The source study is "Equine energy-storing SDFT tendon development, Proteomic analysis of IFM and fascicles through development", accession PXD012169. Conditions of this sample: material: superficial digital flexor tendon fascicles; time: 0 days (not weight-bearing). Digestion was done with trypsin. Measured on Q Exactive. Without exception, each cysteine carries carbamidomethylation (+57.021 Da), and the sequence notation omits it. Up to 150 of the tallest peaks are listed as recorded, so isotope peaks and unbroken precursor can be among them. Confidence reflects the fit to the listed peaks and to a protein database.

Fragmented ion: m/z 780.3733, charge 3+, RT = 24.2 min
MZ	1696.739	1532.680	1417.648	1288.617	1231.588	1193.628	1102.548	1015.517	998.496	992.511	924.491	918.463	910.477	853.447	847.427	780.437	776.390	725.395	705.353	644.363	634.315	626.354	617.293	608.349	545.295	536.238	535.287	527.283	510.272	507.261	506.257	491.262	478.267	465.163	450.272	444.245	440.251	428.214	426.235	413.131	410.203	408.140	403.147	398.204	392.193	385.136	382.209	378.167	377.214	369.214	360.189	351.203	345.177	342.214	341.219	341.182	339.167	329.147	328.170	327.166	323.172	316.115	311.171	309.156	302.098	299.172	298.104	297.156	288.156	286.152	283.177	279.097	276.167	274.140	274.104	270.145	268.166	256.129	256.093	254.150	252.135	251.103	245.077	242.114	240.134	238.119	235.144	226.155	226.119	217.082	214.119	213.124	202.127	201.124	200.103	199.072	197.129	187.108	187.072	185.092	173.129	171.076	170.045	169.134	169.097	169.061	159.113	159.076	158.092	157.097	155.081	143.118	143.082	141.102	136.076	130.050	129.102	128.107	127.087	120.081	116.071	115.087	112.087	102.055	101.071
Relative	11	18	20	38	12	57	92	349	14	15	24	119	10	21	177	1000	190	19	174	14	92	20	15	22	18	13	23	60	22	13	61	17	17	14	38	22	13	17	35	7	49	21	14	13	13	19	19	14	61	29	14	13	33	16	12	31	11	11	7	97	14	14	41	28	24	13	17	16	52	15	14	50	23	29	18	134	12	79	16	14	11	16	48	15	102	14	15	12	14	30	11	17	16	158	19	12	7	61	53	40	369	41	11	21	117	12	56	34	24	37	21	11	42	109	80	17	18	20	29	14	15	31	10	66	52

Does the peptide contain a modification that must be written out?
No modifications to list.

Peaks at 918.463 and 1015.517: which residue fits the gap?
The gap is 97.054, which matches proline (P), residue mass 97.053.

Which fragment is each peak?
276.167 (y2 +TR) | 377.214 (y3 +T) | 506.257 (y4 +E) | 634.315 (y5 +Q) | 705.353 (y6 +A) | 776.390 (y7 +A) | 847.427 (y8 +A) | 918.463 (y9 +A) | 1015.517 (y10 +P) | 1102.548 (y11 +S) | 1231.588 (y12 +E) | 1288.617 (y13 +G) | 1417.648 (y14 +E) | 1532.680 (y15 +D) | 201.124 (b2 +TV) | 288.156 (b3 +S) | 545.295 (b6 +VSA) | 644.363 (b7 +V) | 158.092 (y1-NH3) | 360.189 (y3-NH3) | 617.293 (y5-NH3) | 998.496 (y10-NH3) | 270.145 (b3-H2O) | 369.214 (b4-H2O) | 527.283 (b6-H2O) | 626.354 (b7-H2O) | 173.129 (a2) | 115.087 (internal AA-CO) | 141.102 (internal PA-CO) | 143.082 (internal AA) | 157.097 (internal SP-CO) | 159.076 (internal SA) | 159.113 (internal VS-CO) | 169.061 (internal EG-H2O) | 169.097 (internal PA) | 185.092 (internal SP) | 187.072 (internal EG) | 187.108 (internal VS) | 199.072 (internal ES-H2O) | 200.103 (internal AQ) | 214.119 (internal AAA) | 217.082 (internal ES) | 238.119 (internal SPA-H2O) | 240.134 (internal PAA) | 245.077 (internal DE) | 251.103 (internal YD-CO) | 256.093 (internal GES-H2O) | 256.129 (internal SPA) | 274.104 (internal GES) | 274.140 (internal SVS) | 279.097 (internal YD) | 298.104 (internal EGE-H2O) | 302.098 (internal DEG) | 311.171 (internal PAAA) | 316.115 (internal EGE) | 327.166 (internal SPAA) | 329.147 (internal AQE) | 345.177 (internal SVSA) | 378.167 (internal VYD) | 382.209 (internal PAAAA) | 403.147 (internal EGES) | 408.140 (internal YDE) | 465.163 (internal YDEG) | 101.071 (imm Q) | 102.055 (imm E) | 112.087 (imm R-NH3) | 136.076 (imm Y) | 202.127 (b2+i) | 328.170 (internal SPAA+i) | 507.261 (y4+i)

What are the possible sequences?
TVSVSAVYDEGESPAAAAQETTR
ID confidence: 0.99

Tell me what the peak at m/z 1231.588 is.
You are looking at y12 at m/z 1231.588, which corresponds to the last 12 residues (ESPAAAAQETTR), charge 1+.

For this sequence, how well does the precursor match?
The mass error is +2.4 ppm, as the calculated m/z is 780.3714.

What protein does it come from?
Type XII collagen alpha 1 chain (COL12A1, Q95M01), residues 67 to 89.

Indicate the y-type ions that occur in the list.
y2, y3, y4, y5, y6, y7, y8, y9, y10, y11, y12, y13, y14 and y15.